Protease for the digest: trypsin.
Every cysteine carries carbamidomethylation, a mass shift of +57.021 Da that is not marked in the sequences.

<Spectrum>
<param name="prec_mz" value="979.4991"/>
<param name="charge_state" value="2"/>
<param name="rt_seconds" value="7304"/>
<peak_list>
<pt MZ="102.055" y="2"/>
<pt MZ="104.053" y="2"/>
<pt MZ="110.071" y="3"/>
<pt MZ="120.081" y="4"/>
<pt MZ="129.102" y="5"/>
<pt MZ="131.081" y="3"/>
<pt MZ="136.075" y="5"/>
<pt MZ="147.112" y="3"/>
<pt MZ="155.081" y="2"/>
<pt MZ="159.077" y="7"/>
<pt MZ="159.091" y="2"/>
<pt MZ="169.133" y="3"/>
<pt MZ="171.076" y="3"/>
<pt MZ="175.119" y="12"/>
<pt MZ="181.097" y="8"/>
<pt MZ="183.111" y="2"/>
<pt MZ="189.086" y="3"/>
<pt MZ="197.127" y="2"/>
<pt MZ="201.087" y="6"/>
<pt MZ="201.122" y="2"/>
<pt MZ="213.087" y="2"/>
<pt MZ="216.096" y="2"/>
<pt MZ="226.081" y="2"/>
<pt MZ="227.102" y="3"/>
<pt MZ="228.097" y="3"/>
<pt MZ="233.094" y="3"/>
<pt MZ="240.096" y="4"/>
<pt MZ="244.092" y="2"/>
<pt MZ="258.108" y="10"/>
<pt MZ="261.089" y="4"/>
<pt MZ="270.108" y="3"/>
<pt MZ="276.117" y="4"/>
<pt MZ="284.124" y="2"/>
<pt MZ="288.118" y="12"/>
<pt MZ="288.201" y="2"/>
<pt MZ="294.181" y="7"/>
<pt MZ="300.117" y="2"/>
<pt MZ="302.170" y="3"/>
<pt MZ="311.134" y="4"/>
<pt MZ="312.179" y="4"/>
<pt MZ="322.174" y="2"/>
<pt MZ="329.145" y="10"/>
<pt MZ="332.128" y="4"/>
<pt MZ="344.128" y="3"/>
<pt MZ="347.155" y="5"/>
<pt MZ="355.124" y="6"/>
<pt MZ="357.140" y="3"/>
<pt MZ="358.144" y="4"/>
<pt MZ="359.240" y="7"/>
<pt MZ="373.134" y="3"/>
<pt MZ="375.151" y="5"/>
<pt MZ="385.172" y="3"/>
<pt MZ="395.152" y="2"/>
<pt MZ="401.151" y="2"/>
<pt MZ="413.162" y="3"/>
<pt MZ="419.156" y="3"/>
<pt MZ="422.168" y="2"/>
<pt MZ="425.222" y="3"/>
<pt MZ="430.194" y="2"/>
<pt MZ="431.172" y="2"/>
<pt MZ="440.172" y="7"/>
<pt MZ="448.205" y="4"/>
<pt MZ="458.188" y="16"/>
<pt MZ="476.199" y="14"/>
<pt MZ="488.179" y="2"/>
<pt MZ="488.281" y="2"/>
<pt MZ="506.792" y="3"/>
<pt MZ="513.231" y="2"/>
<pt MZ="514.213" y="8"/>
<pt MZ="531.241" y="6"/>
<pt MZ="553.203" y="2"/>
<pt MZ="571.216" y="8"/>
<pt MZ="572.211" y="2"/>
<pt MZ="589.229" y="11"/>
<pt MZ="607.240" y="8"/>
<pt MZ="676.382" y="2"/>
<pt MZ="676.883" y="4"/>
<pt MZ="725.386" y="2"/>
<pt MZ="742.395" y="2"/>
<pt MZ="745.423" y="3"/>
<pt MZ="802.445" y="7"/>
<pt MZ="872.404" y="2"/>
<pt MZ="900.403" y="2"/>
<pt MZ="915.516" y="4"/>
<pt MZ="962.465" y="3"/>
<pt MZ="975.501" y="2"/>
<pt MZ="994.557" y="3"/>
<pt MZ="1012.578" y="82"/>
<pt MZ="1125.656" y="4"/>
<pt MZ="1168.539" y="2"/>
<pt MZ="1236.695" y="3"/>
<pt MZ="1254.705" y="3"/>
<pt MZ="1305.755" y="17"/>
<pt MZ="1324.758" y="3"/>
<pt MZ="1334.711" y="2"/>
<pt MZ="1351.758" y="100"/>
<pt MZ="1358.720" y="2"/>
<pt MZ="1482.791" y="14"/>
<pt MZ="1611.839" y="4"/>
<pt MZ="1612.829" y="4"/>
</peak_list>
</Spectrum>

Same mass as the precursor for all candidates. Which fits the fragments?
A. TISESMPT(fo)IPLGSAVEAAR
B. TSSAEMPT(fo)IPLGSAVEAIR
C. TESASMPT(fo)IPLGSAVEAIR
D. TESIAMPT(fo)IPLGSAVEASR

B; TSSAEMPT(fo)IPLGSAVEAIR. Matching the b and y ions to the spectrum gives 2 for A, 20 for B, 16 for C and 1 for D.

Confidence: 0.90
Peaks accounted for: imm(E) 102.055, imm(M) 104.053, int SA-CO 131.081, int SA 159.077, b_2-H2O 171.076, y_1 175.119, b_2 189.086, int AE 201.087, int GSA 216.096, int PT(fo) 227.102, int EM-CO 233.094, b_3-H2O 258.108, int EM 261.089, int SAE-H2O 270.108, b_3 276.117, int SAE 288.118, y_2 288.201, b_4-H2O 329.145, int AEM 332.128, b_4 347.155, int EMP 358.144, y_3 359.240, int SSAE 375.151, int SAEM 419.156, a_5 448.205, b_5-H2O 458.188, b_5 476.199, y_4 488.281, y_10²⁺ 506.792, b_6-H2O 589.229, b_6 607.240, y_13²⁺ 676.382, y_7 745.423, y_8 802.445, y_9 915.516, y_10-H2O 994.557, y_10 1012.578, y_11 1125.656, y_12-H2O 1236.695, y_12 1254.705, y_13 1351.758, y_14 1482.791, y_15 1611.839, y_15+i 1612.829